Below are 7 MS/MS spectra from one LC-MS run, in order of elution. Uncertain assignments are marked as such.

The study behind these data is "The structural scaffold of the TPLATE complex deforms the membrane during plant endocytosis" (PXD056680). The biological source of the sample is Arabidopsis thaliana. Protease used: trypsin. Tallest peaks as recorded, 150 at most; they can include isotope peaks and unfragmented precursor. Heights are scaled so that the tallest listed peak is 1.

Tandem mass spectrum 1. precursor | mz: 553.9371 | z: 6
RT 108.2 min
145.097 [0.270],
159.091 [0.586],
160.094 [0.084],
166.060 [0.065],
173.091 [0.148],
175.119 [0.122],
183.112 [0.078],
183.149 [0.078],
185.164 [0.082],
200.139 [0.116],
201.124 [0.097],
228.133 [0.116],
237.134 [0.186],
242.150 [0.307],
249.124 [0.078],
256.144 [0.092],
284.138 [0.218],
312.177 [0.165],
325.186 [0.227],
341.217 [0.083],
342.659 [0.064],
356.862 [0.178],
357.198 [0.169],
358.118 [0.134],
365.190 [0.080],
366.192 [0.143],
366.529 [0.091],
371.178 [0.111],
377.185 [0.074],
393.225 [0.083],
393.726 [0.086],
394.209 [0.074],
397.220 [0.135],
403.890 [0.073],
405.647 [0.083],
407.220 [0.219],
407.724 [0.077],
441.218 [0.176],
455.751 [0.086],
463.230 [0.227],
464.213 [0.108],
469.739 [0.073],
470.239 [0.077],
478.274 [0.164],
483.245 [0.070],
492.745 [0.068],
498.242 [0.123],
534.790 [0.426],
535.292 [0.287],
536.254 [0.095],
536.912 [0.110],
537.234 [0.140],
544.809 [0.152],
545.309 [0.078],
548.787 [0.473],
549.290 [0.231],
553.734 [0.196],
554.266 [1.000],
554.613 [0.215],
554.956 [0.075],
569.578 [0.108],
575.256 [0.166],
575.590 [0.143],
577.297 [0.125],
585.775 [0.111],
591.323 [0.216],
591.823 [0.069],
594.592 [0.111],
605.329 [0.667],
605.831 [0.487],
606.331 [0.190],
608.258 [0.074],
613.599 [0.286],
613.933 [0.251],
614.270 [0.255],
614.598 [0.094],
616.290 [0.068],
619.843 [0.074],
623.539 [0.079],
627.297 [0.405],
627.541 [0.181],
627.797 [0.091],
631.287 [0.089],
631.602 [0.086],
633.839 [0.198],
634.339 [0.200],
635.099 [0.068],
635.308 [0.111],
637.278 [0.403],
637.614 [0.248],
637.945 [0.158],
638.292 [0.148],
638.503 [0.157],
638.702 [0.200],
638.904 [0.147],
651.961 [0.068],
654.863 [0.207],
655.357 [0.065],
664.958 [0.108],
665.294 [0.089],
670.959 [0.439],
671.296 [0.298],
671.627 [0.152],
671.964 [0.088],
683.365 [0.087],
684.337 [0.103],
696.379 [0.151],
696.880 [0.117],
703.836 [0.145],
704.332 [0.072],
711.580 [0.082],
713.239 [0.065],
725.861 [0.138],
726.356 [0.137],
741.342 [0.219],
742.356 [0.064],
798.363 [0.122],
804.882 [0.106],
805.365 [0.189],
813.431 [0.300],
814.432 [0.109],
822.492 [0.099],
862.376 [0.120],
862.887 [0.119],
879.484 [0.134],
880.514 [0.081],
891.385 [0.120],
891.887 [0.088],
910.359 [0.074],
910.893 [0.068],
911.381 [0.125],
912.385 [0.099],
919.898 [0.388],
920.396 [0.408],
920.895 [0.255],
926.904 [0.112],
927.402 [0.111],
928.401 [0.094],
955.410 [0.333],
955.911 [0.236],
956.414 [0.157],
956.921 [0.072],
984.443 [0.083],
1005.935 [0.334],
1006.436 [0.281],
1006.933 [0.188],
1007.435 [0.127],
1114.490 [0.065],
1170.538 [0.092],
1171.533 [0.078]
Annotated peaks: none
Ranked matches: unidentified

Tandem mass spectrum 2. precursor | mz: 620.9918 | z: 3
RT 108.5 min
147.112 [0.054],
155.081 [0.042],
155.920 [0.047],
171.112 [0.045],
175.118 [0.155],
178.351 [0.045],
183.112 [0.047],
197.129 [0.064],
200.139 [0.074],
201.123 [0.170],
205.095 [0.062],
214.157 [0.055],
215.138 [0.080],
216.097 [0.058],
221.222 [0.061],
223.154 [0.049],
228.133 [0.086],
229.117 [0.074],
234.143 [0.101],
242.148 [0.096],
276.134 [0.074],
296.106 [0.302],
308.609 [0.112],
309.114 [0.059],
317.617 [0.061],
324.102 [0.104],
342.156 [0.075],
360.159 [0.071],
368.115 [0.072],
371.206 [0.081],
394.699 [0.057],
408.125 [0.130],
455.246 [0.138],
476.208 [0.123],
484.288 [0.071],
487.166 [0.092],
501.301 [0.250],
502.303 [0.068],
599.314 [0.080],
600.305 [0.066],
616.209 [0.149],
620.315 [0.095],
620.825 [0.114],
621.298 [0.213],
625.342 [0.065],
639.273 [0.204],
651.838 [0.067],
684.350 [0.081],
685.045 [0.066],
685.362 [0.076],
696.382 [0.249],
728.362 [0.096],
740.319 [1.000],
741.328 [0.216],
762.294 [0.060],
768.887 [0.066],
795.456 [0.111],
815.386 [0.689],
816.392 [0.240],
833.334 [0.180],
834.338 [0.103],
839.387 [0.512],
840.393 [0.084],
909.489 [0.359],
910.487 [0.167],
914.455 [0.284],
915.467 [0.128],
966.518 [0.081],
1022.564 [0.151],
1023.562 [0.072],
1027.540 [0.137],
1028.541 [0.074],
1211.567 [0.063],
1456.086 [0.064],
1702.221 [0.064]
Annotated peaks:
y1 +R: 175.118
y3 +E(+57.02)D: 476.208
y4 +Y: 639.273
y5 +T: 740.319
y6 +V: 839.387
b2 +FG: 205.095
b3 +H: 342.156
b4 +L: 455.246
b6 +GL: 625.342
b7 +A: 696.382
b8 +V: 795.456
b9 +N: 909.489
b10 +L: 1022.564
int GLA: 242.148
y5 iso1: 741.328
y6 iso1: 840.393
b9 iso1: 910.487
b10 iso1: 1023.562
Ranked matches:
#1 FGHLGLAVNLVTYE(+57.02)DR [0.50]
#2 FGHLGLAVNLVTYED(+57.02)R [0.25]
#3 something unlisted [0.25]

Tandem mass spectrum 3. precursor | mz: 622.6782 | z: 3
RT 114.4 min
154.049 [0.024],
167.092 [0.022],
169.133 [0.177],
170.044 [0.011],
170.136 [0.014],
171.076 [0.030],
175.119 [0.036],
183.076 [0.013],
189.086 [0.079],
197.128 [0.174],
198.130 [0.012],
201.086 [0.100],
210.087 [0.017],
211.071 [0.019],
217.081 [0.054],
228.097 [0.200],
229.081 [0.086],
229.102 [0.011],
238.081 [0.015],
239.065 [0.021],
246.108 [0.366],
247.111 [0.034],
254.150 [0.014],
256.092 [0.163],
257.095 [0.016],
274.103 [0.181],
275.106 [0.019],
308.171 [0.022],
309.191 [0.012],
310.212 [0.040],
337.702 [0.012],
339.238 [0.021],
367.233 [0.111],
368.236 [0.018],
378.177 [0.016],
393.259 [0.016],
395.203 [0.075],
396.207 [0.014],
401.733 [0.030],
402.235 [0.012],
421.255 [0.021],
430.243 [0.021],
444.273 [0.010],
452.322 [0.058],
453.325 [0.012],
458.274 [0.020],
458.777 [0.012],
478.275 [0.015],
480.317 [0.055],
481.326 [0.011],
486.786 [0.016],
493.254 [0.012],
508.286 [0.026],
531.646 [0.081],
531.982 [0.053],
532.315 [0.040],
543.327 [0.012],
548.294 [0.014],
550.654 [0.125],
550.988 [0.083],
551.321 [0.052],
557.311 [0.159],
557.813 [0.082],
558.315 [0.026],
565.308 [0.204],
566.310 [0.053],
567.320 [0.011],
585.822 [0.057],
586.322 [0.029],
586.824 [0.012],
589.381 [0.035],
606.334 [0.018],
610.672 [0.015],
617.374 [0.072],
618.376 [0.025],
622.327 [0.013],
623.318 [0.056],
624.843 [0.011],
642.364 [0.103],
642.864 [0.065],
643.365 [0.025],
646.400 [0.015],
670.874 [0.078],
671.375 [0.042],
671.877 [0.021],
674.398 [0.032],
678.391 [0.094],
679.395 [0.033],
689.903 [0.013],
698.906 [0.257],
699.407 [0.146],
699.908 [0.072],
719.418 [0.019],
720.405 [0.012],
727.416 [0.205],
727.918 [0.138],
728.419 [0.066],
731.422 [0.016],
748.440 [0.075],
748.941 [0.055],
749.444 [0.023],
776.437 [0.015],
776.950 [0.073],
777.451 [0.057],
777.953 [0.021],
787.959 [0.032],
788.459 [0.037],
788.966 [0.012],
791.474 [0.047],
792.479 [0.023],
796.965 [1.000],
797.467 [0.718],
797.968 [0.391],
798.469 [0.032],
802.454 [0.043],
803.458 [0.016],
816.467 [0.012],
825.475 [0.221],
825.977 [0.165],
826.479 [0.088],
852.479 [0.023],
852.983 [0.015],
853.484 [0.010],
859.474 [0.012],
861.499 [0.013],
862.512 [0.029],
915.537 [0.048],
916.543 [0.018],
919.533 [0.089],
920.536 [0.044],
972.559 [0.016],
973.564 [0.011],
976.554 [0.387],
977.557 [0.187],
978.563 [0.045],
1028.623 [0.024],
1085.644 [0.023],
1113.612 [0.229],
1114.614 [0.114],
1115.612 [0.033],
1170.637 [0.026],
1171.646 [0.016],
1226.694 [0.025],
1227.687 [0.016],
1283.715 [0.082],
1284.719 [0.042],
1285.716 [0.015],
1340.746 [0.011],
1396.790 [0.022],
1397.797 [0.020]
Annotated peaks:
y1 +R: 175.119
y3 +GY: 395.203
y4 +I: 508.286
y5 +G: 565.308
y6 +L: 678.391
y7 +L: 791.474
y8 +A: 862.512
y9 +G: 919.533
y10 +G: 976.554
y11 +H: 1113.612
y11^2: 557.311
y12 +L: 1226.694
y13 +G: 1283.715
y13^2: 642.364
y14 +I: 1396.790
y14^2: 698.906
y15^2 +V: 748.440
y16^2 +P: 796.965
y16^3: 531.646
b2 +(+57.02)-SE: 274.103
y3-NH3: 378.177
y16-NH3^2: 788.459
y17-H2O^2: 852.479
b2-H2O: 256.092
b14-H2O^2: 670.874
b15-H2O^2: 727.416
a2: 246.108
int PV-CO: 169.133
int PV: 197.128
int GLH: 308.171
int PVI: 310.212
int PVIG: 367.233
int IGLH: 421.255
int PVIGL: 480.317
int PVIGLH: 617.374
int PV-CO iso1: 170.136
int PV iso1: 198.130
a2 iso1: 247.111
b2-H2O iso1: 257.095
b2 iso1: 275.106
int PVIG iso1: 368.236
y3 iso1: 396.207
y16^3 iso1: 531.982
y16^3 iso2: 532.315
y11^2 iso1: 557.813
y11^2 iso2: 558.315
y5 iso1: 566.310
int PVIGLH iso1: 618.376
y13^2 iso1: 642.864
y13^2 iso2: 643.365
b14-H2O^2 iso1: 671.375
b14-H2O^2 iso2: 671.877
y6 iso1: 679.395
y14^2 iso1: 699.407
y14^2 iso2: 699.908
b15-H2O^2 iso1: 727.918
b15-H2O^2 iso2: 728.419
y15^2 iso1: 748.941
y15^2 iso2: 749.444
y16-NH3^2 iso1: 788.966
y7 iso1: 792.479
y16^2 iso1: 797.467
y16^2 iso2: 797.968
y16^2 iso3: 798.469
y17-H2O^2 iso1: 852.983
y17-H2O^2 iso2: 853.484
y9 iso1: 920.536
y10 iso1: 977.557
y10 iso2: 978.563
y11 iso1: 1114.614
y11 iso2: 1115.612
y12 iso1: 1227.687
y13 iso1: 1284.719
y13 iso2: 1285.716
y14 iso1: 1397.797
Ranked matches:
#1 (+57.02)-SEPVIGLHGGALLGIGYR [0.65]
#2 SE(+57.02)PVIGLHGGALLGIGYR [0.10]
#3 something unlisted [0.25]

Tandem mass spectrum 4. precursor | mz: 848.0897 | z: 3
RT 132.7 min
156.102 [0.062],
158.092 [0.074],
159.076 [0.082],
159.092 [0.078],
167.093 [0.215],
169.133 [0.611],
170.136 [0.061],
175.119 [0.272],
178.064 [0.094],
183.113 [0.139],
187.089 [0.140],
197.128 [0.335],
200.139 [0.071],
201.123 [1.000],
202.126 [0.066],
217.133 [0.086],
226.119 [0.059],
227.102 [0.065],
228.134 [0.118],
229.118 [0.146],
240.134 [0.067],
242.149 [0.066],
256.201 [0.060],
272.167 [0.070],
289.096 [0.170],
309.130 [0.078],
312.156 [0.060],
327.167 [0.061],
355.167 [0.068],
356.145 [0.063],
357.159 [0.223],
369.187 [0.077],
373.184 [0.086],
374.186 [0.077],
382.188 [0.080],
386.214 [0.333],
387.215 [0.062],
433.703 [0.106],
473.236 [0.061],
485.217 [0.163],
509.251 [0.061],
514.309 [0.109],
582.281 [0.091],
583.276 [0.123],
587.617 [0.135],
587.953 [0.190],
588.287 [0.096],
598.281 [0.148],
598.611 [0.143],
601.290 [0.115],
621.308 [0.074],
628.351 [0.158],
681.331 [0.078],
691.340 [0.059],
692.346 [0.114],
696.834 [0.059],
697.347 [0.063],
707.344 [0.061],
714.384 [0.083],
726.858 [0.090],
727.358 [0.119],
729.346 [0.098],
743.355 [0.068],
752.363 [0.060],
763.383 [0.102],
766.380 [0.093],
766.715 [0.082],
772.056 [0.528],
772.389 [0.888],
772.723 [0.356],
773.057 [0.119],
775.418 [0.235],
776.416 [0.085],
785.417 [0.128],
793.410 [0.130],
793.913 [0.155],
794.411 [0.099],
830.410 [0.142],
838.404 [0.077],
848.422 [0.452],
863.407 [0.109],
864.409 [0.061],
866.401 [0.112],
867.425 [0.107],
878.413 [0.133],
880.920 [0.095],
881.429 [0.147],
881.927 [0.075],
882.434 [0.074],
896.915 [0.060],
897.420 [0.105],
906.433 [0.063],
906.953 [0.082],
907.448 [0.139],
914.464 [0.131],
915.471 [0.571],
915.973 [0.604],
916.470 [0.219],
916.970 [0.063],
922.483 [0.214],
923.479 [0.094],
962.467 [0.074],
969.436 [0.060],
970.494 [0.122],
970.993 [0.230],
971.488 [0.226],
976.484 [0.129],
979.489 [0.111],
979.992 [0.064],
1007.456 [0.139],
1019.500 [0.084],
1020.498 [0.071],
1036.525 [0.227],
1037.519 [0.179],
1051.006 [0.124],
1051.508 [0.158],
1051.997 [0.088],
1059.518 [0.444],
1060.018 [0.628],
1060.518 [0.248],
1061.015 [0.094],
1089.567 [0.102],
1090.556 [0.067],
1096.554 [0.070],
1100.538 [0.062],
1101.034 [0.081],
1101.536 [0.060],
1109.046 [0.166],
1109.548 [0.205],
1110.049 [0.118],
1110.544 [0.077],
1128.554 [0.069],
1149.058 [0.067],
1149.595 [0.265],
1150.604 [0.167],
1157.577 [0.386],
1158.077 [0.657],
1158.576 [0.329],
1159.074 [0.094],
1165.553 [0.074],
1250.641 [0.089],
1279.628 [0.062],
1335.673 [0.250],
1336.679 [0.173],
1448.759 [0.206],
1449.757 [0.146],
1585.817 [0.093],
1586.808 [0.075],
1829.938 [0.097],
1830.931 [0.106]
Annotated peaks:
y1 +R: 175.119
y3 +PN: 386.214
y4 +K: 514.309
y5 +N: 628.351
y6 +F: 775.418
y7 +F: 922.483
y8 +N: 1036.525
y10 +E(+57.02)L: 1335.673
y11 +L: 1448.759
y12 +H: 1585.817
y12^2: 793.410
y14 +PF: 1829.938
y14^2: 915.471
y15^2 +Q: 979.489
y16^2 +C(+57.02): 1059.518
y17^2 +V: 1109.046
y18^2 +P: 1157.577
y18^3: 772.056
b2 +DI: 229.118
y1-NH3: 158.092
y3-NH3: 369.187
y8-NH3: 1019.500
y14-NH3^2: 906.953
y15-H2O^2: 970.494
y15-NH3^2: 970.993
y16-NH3^2: 1051.006
y17-NH3^2: 1100.538
y18-NH3^2: 1149.058
a2: 201.123
int PVC(+57.02): 357.159
int QPF: 373.184
int PFH: 382.188
int PVC(+57.02)Q: 485.217
int PFHLE(+57.02): 681.331
int PFHLE(+57.02)L: 794.411
a2 iso1: 202.126
y3 iso1: 387.215
y18^3 iso1: 772.389
y18^3 iso2: 772.723
y18^3 iso3: 773.057
y6 iso1: 776.416
y12^2 iso1: 793.913
y14-NH3^2 iso1: 907.448
y14^2 iso1: 915.973
y14^2 iso2: 916.470
y14^2 iso3: 916.970
y7 iso1: 923.479
y15-NH3^2 iso1: 971.488
y15^2 iso1: 979.992
y8-NH3 iso1: 1020.498
y8 iso1: 1037.519
y16-NH3^2 iso1: 1051.508
y16^2 iso1: 1060.018
y16^2 iso2: 1060.518
y16^2 iso3: 1061.015
y17-NH3^2 iso1: 1101.034
y17-NH3^2 iso2: 1101.536
y17^2 iso1: 1109.548
y17^2 iso2: 1110.049
y17^2 iso3: 1110.544
y18^2 iso1: 1158.077
y18^2 iso2: 1158.576
y18^2 iso3: 1159.074
y10 iso1: 1336.679
y11 iso1: 1449.757
y12 iso1: 1586.808
y14 iso1: 1830.931
Ranked matches:
#1 DIPVC(+57.02)QPFHLE(+57.02)LNFFNKPNR [0.40]
#2 something unlisted [0.60]

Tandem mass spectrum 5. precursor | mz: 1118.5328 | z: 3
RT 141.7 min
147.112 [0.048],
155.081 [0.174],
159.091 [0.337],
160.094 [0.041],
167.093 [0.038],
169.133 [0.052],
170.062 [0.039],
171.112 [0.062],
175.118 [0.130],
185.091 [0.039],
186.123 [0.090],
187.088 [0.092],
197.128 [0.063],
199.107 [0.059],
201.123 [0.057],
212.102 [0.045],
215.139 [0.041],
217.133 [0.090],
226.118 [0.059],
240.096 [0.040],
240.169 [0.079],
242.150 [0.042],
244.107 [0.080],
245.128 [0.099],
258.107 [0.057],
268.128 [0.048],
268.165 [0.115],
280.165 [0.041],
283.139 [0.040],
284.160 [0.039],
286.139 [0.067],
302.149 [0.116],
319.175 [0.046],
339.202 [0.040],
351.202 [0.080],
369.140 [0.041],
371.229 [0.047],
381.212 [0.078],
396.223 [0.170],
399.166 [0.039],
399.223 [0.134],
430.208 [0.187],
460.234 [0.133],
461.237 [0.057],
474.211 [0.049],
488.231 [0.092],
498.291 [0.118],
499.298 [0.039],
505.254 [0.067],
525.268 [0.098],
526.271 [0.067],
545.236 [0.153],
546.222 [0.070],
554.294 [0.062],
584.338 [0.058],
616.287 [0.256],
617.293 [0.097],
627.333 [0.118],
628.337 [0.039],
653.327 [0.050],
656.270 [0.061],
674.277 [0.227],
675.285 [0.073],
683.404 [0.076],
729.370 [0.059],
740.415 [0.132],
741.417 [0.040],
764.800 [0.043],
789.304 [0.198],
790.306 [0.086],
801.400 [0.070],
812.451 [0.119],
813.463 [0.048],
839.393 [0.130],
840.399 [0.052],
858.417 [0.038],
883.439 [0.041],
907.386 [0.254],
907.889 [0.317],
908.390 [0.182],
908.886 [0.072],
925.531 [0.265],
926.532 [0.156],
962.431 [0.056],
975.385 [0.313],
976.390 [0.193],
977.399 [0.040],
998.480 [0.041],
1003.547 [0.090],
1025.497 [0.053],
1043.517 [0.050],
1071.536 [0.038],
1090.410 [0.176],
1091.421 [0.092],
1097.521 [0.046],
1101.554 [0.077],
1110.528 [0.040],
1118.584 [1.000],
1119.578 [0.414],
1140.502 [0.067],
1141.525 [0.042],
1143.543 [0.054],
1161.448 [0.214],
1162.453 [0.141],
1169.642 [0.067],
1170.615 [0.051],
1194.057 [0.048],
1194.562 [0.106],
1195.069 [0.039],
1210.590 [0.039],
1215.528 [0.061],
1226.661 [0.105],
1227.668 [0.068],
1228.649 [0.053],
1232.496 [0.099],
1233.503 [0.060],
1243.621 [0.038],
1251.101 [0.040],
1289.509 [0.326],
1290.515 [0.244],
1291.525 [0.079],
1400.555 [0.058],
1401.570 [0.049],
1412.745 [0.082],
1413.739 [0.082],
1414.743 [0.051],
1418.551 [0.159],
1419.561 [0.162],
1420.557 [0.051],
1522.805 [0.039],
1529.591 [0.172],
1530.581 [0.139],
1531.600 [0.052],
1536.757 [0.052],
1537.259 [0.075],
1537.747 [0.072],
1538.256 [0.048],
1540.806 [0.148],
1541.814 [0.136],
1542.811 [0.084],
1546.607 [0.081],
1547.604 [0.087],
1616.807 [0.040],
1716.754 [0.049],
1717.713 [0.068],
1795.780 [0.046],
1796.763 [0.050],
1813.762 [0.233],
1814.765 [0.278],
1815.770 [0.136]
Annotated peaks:
y1 +K: 147.112
y3 +WD(-18.01): 430.208
y4 +D: 545.236
y5 +E: 674.277
y6 +D: 789.304
y7 +W: 975.385
y8 +D: 1090.410
y9 +A: 1161.448
y10 +A: 1232.496
y11 +G: 1289.509
y12 +E: 1418.551
y13 +Q: 1546.607
y16 +PGI: 1813.762
y16^2: 907.386
b2 +GK: 186.123
b6: 584.338
b7 +V: 683.404
b8 +E: 812.451
b9 +L: 925.531
b11 +PF: 1169.642
b12 +G: 1226.661
b13 +W: 1412.745
b14 +Q: 1540.806
y2-H2O: 226.118
y5-H2O: 656.270
y12-H2O: 1400.555
y13-NH3: 1529.591
y13-H2O^2: 764.800
y16-H2O: 1795.780
b6-NH3^2: 284.160
b14-H2O: 1522.805
int PG: 155.081
int GI: 171.112
int PT: 199.107
int SL: 201.123
int PF-CO: 217.133
int QE-H2O: 240.096
int IQ: 242.150
int GW: 244.107
int PF: 245.128
int QE: 258.107
int PTS-H2O: 268.128
int PGI: 268.165
int QPG: 283.139
int PTS: 286.139
int PFG: 302.149
int QPGI: 396.223
int PTSL: 399.223
int PFGW: 488.231
int PTSLV: 498.291
int PGIQE: 525.268
int PFGWQ: 616.287
int PTSLVE: 627.333
imm W: 159.091
imm W iso1: 160.094
int PTSLV iso1: 499.298
int PGIQE iso1: 526.271
int PFGWQ iso1: 617.293
int PTSLVE iso1: 628.337
y5 iso1: 675.285
y6 iso1: 790.306
y16^2 iso1: 907.889
y16^2 iso2: 908.390
y16^2 iso3: 908.886
b9 iso1: 926.532
y7 iso1: 976.390
y7 iso2: 977.399
y8 iso1: 1091.421
y9 iso1: 1162.453
b12 iso1: 1227.668
y10 iso1: 1233.503
y11 iso1: 1290.515
y11 iso2: 1291.525
y12-H2O iso1: 1401.570
b13 iso1: 1413.739
b13 iso2: 1414.743
y12 iso1: 1419.561
y12 iso2: 1420.557
y13-NH3 iso1: 1530.581
b14 iso1: 1541.814
b14 iso2: 1542.811
y13 iso1: 1547.604
y16 iso1: 1814.765
y16 iso2: 1815.770
Ranked matches:
#1 GKPTSLVELPFGWQPGIQEGAADWDEDWD(-18.01)K [0.90]
Formula: C154H217N37O48

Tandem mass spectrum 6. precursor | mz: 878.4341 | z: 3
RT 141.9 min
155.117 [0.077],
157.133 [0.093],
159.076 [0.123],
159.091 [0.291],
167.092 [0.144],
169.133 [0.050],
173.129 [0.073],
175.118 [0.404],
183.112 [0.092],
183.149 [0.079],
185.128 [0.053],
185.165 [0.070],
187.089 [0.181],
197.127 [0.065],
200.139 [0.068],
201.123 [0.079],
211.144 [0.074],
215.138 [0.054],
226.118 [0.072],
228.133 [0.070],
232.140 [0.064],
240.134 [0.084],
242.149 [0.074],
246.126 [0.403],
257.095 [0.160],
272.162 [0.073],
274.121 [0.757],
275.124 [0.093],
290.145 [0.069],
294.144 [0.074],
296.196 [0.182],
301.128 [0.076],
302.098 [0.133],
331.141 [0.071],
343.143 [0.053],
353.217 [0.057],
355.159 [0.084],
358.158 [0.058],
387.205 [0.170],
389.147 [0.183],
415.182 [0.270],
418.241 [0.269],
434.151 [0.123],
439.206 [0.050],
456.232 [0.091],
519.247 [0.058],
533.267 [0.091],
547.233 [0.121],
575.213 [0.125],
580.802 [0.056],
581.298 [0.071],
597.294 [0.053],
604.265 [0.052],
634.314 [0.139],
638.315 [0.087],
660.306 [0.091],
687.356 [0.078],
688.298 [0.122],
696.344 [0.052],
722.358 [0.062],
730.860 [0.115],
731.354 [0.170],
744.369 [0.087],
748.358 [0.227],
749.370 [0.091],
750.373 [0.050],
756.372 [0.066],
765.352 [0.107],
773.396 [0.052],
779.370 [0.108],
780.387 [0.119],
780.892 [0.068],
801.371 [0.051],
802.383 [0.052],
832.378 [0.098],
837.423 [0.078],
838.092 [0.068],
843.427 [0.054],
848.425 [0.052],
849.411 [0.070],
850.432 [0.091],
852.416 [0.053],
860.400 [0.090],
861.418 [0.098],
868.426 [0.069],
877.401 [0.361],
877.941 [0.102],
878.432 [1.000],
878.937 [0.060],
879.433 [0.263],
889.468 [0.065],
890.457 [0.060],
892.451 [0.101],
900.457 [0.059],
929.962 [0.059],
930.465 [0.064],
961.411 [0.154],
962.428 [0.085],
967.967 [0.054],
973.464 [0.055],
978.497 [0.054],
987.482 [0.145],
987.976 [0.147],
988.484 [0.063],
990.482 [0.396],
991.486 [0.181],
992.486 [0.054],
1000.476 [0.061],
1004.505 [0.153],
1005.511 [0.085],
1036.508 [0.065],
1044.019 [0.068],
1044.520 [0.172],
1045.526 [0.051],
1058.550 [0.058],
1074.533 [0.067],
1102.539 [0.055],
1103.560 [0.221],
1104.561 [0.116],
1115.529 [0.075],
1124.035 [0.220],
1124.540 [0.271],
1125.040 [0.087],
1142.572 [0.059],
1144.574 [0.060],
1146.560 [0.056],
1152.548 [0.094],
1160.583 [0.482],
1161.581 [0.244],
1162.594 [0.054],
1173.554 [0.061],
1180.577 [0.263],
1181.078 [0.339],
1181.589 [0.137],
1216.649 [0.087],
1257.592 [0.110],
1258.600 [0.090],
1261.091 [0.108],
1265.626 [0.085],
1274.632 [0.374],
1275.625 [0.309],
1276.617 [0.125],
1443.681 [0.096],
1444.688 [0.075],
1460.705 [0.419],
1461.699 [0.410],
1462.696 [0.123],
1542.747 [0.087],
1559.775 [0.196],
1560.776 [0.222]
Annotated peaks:
y1 +R: 175.118
y2 +D: 290.145
y3 +K: 418.241
y4 +D: 533.267
y5 +T: 634.314
y6 +N: 748.358
y7^2 +E: 439.206
y8 +L: 990.482
y9 +L: 1103.560
y10 +G: 1160.583
y10^2: 580.802
y11 +N: 1274.632
y12 +W: 1460.705
y12^2: 730.860
y13 +V: 1559.775
y13^2: 780.387
y15^2 +E(+57.02)I: 929.962
y16^2 +D: 987.482
y17^2 +L: 1044.019
y18^2 +C(+57.02): 1124.035
y19^2 +L: 1180.577
b2 +IC(+57.02): 274.121
b3 +L: 387.205
b4 +C(+57.02): 547.233
b7 +LDE(+57.02): 961.411
b9 +IV: 1173.554
y8-NH3: 973.464
y10-H2O: 1142.572
y11-NH3: 1257.592
y12-NH3: 1443.681
y13-NH3: 1542.747
y18-NH3^2: 1115.529
a2: 246.126
int WN: 301.128
int DE(+57.02): 302.098
int C(+57.02)LD: 389.147
int LDE(+57.02): 415.182
int C(+57.02)LC(+57.02): 434.151
int C(+57.02)LDE(+57.02): 575.213
imm W: 159.091
b2 iso1: 275.124
y10^2 iso1: 581.298
y13^2 iso1: 780.892
y15^2 iso1: 930.465
y16^2 iso1: 987.976
y16^2 iso2: 988.484
y8 iso1: 991.486
y8 iso2: 992.486
y9 iso1: 1104.561
y18^2 iso1: 1124.540
y18^2 iso2: 1125.040
y10 iso1: 1161.581
y10 iso2: 1162.594
y19^2 iso1: 1181.078
y19^2 iso2: 1181.589
y11-NH3 iso1: 1258.600
y11 iso1: 1275.625
y12-NH3 iso1: 1444.688
y12 iso1: 1461.699
y12 iso2: 1462.696
y13 iso1: 1560.776
Ranked matches:
#1 IC(+57.02)LC(+57.02)LDE(+57.02)IVWNGLLENTDKDR [0.35]
#2 IC(+57.02)LC(+57.02)LD(+57.02)EIVWNGLLENTDKDR [0.05]
#3 something unlisted [0.60]

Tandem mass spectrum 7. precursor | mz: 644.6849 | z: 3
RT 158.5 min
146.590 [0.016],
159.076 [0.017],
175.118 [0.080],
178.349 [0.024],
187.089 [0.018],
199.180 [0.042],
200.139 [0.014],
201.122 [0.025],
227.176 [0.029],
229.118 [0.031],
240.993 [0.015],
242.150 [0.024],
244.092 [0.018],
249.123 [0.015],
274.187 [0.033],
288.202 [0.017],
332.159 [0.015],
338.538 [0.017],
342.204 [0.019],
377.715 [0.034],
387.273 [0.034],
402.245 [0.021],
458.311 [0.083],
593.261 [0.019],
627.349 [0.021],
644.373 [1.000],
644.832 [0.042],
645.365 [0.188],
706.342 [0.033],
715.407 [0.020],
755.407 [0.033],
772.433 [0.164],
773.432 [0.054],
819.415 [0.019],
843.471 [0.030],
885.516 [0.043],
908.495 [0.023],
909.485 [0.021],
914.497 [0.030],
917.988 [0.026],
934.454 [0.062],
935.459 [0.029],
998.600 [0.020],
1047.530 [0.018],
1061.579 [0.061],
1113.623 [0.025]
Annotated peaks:
y1 +R: 175.118
y2 +V: 274.187
y3 +I: 387.273
y4 +A: 458.311
y6 +QE(+57.02): 772.433
y7 +L: 885.516
y8 +L: 998.600
y9 +D: 1113.623
b2 +FT: 249.123
b5 +TDQ: 593.261
b6 +L: 706.342
b7 +L: 819.415
b8 +D: 934.454
b9 +L: 1047.530
y5-NH3: 627.349
y6-NH3: 755.407
y6-H2O^2: 377.715
b3-H2O: 332.159
int LL-CO: 199.180
int LD-CO: 201.122
int LL: 227.176
int LD: 229.118
int QL: 242.150
int DQ: 244.092
int LLD: 342.204
y6 iso1: 773.432
b8 iso1: 935.459
Ranked matches:
#1 FTTDQLLDLLQE(+57.02)AIVR [0.75]
#2 something unlisted [0.25]